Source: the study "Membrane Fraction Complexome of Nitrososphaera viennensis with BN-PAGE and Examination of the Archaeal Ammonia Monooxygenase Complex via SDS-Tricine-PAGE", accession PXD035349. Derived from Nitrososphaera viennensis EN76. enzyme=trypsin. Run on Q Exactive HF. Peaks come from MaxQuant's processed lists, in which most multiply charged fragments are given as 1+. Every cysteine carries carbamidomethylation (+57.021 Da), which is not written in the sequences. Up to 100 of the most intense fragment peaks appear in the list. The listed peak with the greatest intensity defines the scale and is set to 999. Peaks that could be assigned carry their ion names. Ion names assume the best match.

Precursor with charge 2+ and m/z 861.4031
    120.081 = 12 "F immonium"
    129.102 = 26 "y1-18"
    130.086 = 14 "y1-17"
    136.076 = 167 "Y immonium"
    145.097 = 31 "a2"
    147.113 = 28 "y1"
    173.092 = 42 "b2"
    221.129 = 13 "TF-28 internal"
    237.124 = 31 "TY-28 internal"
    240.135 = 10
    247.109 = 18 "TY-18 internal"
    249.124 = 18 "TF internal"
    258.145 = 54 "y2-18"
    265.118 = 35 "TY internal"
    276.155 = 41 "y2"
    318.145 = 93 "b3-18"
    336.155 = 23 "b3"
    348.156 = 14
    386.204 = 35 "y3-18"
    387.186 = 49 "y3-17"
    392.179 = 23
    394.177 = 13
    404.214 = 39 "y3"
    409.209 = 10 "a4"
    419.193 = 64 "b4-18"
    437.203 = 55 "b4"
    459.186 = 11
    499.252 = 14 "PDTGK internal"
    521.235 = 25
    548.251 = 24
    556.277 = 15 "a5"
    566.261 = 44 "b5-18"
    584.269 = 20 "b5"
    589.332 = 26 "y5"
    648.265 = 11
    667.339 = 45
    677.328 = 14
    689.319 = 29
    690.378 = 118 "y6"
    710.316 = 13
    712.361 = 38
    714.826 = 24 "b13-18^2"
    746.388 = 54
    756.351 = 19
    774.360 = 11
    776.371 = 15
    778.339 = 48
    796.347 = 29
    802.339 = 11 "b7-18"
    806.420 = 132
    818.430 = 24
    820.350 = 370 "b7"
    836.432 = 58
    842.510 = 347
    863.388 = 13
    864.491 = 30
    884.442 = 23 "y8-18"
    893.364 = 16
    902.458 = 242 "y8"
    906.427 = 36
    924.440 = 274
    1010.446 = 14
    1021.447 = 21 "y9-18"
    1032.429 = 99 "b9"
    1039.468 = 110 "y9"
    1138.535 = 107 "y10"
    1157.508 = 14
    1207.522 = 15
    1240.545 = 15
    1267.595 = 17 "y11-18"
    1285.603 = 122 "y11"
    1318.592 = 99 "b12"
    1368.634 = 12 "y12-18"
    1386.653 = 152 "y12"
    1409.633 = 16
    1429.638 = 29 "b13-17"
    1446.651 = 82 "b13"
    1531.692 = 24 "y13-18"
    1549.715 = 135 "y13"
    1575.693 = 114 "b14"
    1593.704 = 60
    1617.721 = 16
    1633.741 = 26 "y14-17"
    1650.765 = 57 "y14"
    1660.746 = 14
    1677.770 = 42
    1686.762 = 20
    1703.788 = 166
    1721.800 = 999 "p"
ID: ATYTFVDPDTGKQEK plus a sodium ion in place of a proton (+21.982 Da), site not determined
Probability correct: 90%
Species: Nitrososphaera viennensis
Observed mass: 1720.792 Da